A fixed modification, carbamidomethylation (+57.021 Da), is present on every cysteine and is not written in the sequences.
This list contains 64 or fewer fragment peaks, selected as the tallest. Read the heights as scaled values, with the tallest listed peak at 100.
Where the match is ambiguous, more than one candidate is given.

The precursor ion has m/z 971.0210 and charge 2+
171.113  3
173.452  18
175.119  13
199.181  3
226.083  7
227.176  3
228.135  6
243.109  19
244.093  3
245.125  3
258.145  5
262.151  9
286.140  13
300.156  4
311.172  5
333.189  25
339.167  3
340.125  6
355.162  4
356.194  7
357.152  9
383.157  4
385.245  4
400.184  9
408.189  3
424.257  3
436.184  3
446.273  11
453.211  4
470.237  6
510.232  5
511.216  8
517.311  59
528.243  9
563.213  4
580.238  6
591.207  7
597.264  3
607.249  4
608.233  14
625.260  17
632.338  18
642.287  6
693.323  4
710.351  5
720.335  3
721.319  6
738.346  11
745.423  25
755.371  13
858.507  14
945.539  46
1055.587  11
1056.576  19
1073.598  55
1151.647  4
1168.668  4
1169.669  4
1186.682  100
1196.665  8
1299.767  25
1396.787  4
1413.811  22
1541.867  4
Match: DGLNQNIIQSILDAIASR
Estimated probability: 99%
Close rivals: none found
Modified residues: none
Chemical formula: C82H141N25O29
Calculated monoisotopic mass: 1940.0327 Da
Matched intensity: 83%
Backbone bonds with an ion: 15 of 17
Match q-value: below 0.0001
Protein match: RNA-binding protein, YhbY family (HMPREF0397_1142, D5RD57)
Protein positions: 25-42
Protein's organism: Fusobacterium nucleatum
Precursor neutral mass: 1940.027 Da
Residues whose order the peaks leave open: D1-L3
Peaks accounted for:
internal-GL: 171.113
y1: 175.119
internal-II-28: 199.181
internal-II: 227.176
internal-LN: 228.135
internal-NQ: 243.109
y2-17: 245.125
a3: 258.145
y2: 262.151
b3: 286.140
internal-LDA: 300.156
y3: 333.189
internal-LNQ: 356.194
internal-NQN: 357.152
b4-17: 383.157
b4: 400.184
y4: 446.273
internal-LNQN: 470.237
b5-18: 510.232
b5-17: 511.216
y5: 517.311
b5: 528.243
b6-17: 625.260
y6: 632.338
b6: 642.287
b7-17: 738.346
y7: 745.423
b7: 755.371
y8: 858.507
y9: 945.539
y10-18: 1055.587
y10-17: 1056.576
y10: 1073.598
y11-18: 1168.668
y11-18 M+1: 1169.669
y11: 1186.682
y12: 1299.767
y13-17: 1396.787
y13: 1413.811
y14: 1541.867

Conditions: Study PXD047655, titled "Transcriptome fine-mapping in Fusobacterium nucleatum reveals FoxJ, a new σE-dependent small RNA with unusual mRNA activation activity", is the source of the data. Source organism: Fusobacterium nucleatum subsp. nucleatum ATCC 23726. The sample: strain: ATCC 23726; material: cells; genome: NZ_CP028109.1. Enzymatic digestion was performed using trypsin. Measured on Orbitrap Fusion (HCD).